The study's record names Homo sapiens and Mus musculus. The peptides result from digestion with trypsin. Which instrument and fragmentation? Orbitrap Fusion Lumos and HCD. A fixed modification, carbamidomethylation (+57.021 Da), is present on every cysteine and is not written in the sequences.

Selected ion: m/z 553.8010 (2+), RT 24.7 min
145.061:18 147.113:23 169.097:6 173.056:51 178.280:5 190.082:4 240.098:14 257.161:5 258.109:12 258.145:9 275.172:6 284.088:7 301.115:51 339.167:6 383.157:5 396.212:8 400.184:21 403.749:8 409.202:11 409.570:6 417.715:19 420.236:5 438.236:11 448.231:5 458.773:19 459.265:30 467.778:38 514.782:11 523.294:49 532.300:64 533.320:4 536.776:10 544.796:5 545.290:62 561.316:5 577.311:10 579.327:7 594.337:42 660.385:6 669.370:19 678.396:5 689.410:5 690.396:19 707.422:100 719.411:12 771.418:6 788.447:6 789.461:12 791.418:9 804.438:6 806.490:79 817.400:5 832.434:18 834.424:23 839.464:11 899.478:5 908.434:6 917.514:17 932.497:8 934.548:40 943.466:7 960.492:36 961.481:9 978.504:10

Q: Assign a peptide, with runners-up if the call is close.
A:
* (carb)-EQVIRYQK 90%

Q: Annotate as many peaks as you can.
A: 147.113 [y1], 275.172 [y2], 438.236 [y3], 594.337 [y4], 707.422 [y5], 806.490 [y6], 403.749 [y6^2+], 934.548 [y7], 467.778 [y7^2+], 173.056 [b1], 301.115 [b2], 400.184 [b3], 669.370 [b5], 832.434 [b6], 960.492 [b7], 257.161 [y2-18], 258.145 [y2-17], 577.311 [y4-17], 690.396 [y5-17], 789.461 [y6-17], 917.514 [y7-17], 459.265 [y7-17^2+], 284.088 [b2-17], 383.157 [b3-17], 943.466 [b7-17], 145.061 [a1], 804.438 [a6], 932.497 [a7], 544.796 [precursor-18^2+], 545.290 [precursor-17^2+], 448.231 [RYQ internal], 561.316 [IRYQ internal]

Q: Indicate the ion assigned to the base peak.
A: m/z 707.422 corresponds to y5, i.e. the last 5 residues (IRYQK), charge 1+.

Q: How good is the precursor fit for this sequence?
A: The computed m/z is 553.8013; the error is therefore -0.5 ppm.

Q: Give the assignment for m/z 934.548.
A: m/z 934.548 is labelled y7, which refers to the last 7 residues (QVIRYQK), charge 1+.